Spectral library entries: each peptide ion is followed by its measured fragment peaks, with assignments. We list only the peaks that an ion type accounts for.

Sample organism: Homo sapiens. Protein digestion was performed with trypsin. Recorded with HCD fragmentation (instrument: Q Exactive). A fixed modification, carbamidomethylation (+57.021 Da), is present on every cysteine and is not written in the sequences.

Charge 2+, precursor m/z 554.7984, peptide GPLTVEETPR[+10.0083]
102.055 3 imm E
127.087 77 a2
155.081 100 b2
173.128 7 int TV-CO
183.113 3 int TV-H2O
183.149 11 int PL-CO
185.127 10 y1
187.144 2 int LT-CO
197.128 2 int LT-H2O
199.108 2 int TP
201.123 3 int TV
211.108 2 int VE-H2O
211.144 5 int PL
215.139 3 int LT
229.118 2 int VE
240.170 11 a3
250.155 6 b3-H2O
259.092 1 int EE
268.165 13 b3
282.180 11 y2
294.181 7 int PLT-H2O
312.190 4 int PLT
341.219 5 a4
351.202 12 b4-H2O
369.213 7 b4
383.227 14 y3
450.270 4 b5-H2O
459.208 2 int TVEE
494.258 3 y4-H2O
512.269 18 y4
517.281 3 y9-H2O 2+
545.791 3 precursor-H2O 2+
623.299 5 y5-H2O
641.311 43 y5
722.363 2 y6-H2O
740.379 43 y6
823.416 4 y7-H2O
841.427 68 y7
936.498 5 y8-H2O
954.511 24 y8
P(correct): 0.99

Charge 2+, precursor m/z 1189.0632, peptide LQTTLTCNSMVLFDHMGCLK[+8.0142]
101.071 8 imm Q
110.071 9 imm H
120.081 6 imm F
137.117 11 y1-H2O
155.127 8 y1
225.123 18 b2-NH3
242.149 100 b2
298.175 34 int TTL-H2O
316.186 6 int TTL
325.187 9 b3-H2O
326.171 7 b3-NH3
343.198 25 b3
417.233 8 int TTLT
426.233 26 b4-H2O
485.261 35 y4
539.317 8 b5-H2O
557.330 8 b5
616.307 34 y5
753.359 73 y6
868.387 37 y7
910.904 7 y15 2+
997.443 8 y8-H2O
1015.451 36 y8
1128.531 59 y9
1227.589 30 y10
1358.640 19 y11
1445.678 18 y12
1719.738 8 y14
1820.769 25 y15
P(correct): 0.99

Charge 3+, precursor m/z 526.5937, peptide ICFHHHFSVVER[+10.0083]
102.055 10 imm E
110.072 100 imm H
120.081 43 imm F
133.043 9 imm C(cam)
185.127 49 y1
187.108 2 int SV
246.127 7 a2
247.130 14 int HH-CO
274.121 11 b2
275.125 29 int HH
285.134 23 int FH
413.238 8 y3
422.194 8 int FHH
442.236 15 y7 2+
445.165 19 int CFH
488.899 4 y11 3+
501.755 4 y8-H2O 2+
510.765 19 y8 2+
512.307 11 y4
520.913 6 precursor-NH3 3+
579.295 10 y9 2+
581.324 4 y5-H2O
582.224 5 int CFHH
599.338 41 y5
652.830 9 y10 2+
695.308 5 b5
723.834 5 y11-H2O 2+
724.333 7 y11-NH3 2+
728.392 3 y6-H2O
732.842 15 y11 2+
733.344 16 y11 2+ M+1
746.406 46 y6
865.457 3 y7-H2O
883.465 53 y7
1020.522 28 y8
P(correct): 0.99

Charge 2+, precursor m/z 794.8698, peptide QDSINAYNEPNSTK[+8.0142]
101.071 16 a1
102.055 4 imm E
136.075 7 imm Y
137.116 14 y1-H2O
155.128 15 y1
158.092 3 int NA-CO
173.128 17 int SI-CO
183.112 2 int SI-H2O
186.087 8 int NA
201.123 3 int SI
202.082 3 int NS
212.102 14 int PN
216.097 9 a2
226.082 20 b2-H2O
227.065 18 b2-NH3
228.135 2 int IN
244.092 50 b2
256.174 11 y2
299.134 10 int PNS
313.114 36 b3-H2O
314.099 9 b3-NH3
315.165 4 int SIN
331.124 32 b3
343.205 18 y3
349.151 2 int NAY
400.184 9 int PNST
407.155 2 int YNE
426.197 12 b4-H2O
427.182 10 b4-NH3
444.209 3 b4
457.248 4 y4
536.291 9 y5-H2O
537.276 9 y5-NH3
540.241 3 b5-H2O
541.219 12 b5-NH3
554.301 100 y5
611.278 7 b6-H2O
612.260 28 b6-NH3
665.334 14 y6-H2O
683.340 11 y6
785.858 10 precursor-H2O 2+
786.359 11 precursor-NH3 2+
797.386 29 y7
888.384 4 b8-H2O
960.450 41 y8
1017.417 8 b9-H2O
1031.487 27 y9
1145.535 33 y10
P(correct): 0.99

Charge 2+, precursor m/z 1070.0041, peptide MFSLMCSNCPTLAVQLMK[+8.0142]
101.072 13 imm Q
104.053 61 imm M
120.081 49 imm F
133.043 18 imm C(cam)
137.117 45 y1-H2O
155.127 49 y1
187.144 16 int TL-CO
201.123 44 int SL
202.082 49 int SN
215.139 23 int TL
228.134 42 int VQ
242.150 24 int QL
251.121 58 a2
279.115 77 b2
286.168 49 y2
292.079 16 int MC
299.169 15 int AVQ
348.135 100 b3-H2O
366.147 75 b3
399.250 51 y3
412.251 16 int LAVQ
461.221 42 b4-H2O
510.282 19 y4-NH3
527.306 56 y4
626.377 46 y5
697.411 71 y6
1008.588 88 y9
1168.619 17 y10
1282.657 19 y11
1369.693 20 y12
P(correct): 0.99